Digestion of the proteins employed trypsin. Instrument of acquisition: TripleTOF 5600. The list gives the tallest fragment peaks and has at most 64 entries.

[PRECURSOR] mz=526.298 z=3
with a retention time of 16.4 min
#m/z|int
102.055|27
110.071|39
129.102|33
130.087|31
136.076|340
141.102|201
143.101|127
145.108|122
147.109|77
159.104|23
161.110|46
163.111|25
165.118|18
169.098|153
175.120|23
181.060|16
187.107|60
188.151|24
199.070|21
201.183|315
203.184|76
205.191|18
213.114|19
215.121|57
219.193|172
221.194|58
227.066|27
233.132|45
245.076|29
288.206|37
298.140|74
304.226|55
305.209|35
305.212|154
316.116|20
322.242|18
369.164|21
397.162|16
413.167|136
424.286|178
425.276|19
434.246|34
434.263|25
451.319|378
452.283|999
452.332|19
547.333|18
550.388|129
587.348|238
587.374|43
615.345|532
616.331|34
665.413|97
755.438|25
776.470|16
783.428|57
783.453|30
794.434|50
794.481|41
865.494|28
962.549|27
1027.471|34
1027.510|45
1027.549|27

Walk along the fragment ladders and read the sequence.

For the precursor at m/z 526.298 in charge state 3+, the neutral mass is 1575.872 Da.

y-ion ladder, read starting at the C-terminus, from H2O plus a proton (19.018):
y1 451.319: +432.301 = K(+304.21)
y2 550.388: +99.069 = V
y3 665.413: +115.025 = D
y5 865.494: +200.081 = possibly A + E
y6 962.549: +97.055 = P
Step from the last y ion to MH+: 614.33 = possibly F + Y, after taking off the terminal +304.21

Reading from the N-terminal end, the b series starts at a proton (1.007):
b1 452.283: +451.276 = F with the terminal +304.21
b2 615.345: +163.062 = Y
b4 783.428: +168.083 = possibly A + P
b6 1027.510: +244.082 = possibly D + E, or M(+15.99) + P
Gap between the last b ion and the whole peptide (MH+, less water): 531.36 = possibly K(+304.21) + V

Across the two ladders, b 783.428 to the complement of y 865.494: 71.04 = A
Across the two ladders, b 783.428 to the complement of y 665.413: 129.05 = E

The assignment is (+304.21)-FYPAEDVK(+304.21), and calculation gives its mass as 1575.876 Da.

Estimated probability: 0.99
Ions assigned:
- imm. E, 102.055
- imm. Y, 136.076
- int(PA-CO), 141.102
- int(PA), 169.098
- int(ED-H2O), 227.066
- int(ED), 245.076
- int(PAE), 298.140
- cleaved tag, 305.212
- int(AED), 316.116
- int(PAED), 413.167
- a1, 424.286
- y1, 451.319
- b1, 452.283
- y2, 550.388
- a2, 587.348
- b2, 615.345
- y3, 665.413
- a4, 755.438
- b4, 783.428
- y5, 865.494
- y6, 962.549
- b6, 1027.510